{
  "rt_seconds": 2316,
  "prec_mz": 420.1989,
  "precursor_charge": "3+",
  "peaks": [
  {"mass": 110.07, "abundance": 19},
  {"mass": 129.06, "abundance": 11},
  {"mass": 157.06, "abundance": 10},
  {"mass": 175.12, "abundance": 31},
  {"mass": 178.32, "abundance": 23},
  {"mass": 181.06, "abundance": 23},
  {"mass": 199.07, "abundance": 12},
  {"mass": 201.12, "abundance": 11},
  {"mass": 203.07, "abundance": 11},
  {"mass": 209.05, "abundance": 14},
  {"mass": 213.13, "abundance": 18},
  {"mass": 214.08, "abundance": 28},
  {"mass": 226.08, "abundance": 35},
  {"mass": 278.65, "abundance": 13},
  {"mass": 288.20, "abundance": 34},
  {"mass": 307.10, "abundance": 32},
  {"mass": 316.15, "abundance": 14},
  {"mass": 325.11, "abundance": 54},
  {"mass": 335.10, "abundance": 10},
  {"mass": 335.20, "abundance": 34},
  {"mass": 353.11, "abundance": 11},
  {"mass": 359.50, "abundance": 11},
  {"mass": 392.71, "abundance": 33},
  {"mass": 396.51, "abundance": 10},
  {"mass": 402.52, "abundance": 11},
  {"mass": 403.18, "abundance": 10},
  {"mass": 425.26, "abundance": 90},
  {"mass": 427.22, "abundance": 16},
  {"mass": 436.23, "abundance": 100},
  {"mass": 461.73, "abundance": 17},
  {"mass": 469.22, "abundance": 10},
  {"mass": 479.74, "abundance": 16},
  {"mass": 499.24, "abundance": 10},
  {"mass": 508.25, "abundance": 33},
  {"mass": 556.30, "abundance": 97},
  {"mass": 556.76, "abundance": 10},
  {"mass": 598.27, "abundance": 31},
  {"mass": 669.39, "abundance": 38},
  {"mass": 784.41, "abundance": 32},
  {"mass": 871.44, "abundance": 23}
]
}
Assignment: ENGSSDLMHLR
Conf.: 0.99
Molecular formula: C50H83N17O19S | Theoretical neutral mass: 1257.5772 Da | Precursor mass error: -1.8 ppm | Bonds covered: 9 of 10 | Precursor neutral mass: 1257.575 Da | Order not shown by the fragments: E1-N2
Peak identities:
m/z 436.23: y(7)++
m/z 556.30: y(4)
m/z 425.26: y(3)
m/z 669.39: y(5)
m/z 226.08: b(2)-H2O
m/z 335.20: y(5)++
m/z 288.20: y(2)
m/z 392.71: y(6)++
m/z 508.25: y(9)++
m/z 784.41: y(6)
m/z 175.12: y(1)
m/z 871.44: y(7)
m/z 110.07: immonium H
m/z 213.13: y(3)++
m/z 479.74: y(8)++
m/z 427.22: y(7)-H2O++
m/z 316.15: internal SDL
m/z 278.65: y(4)++
m/z 203.07: internal SD
m/z 499.24: y(9)-H2O++
m/z 556.76: y(10)-NH3++
m/z 403.18: internal SSDL

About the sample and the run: Species in the dataset: Yarrowia lipolytica and Rhodotorula toruloides. Recorded for this sample: strain: IFO0880; material: cells; method: label-free data-dependent acquisition, Orbitrap Fusion Lumos. Protein digestion was performed with trypsin. Fragmentation by HCD.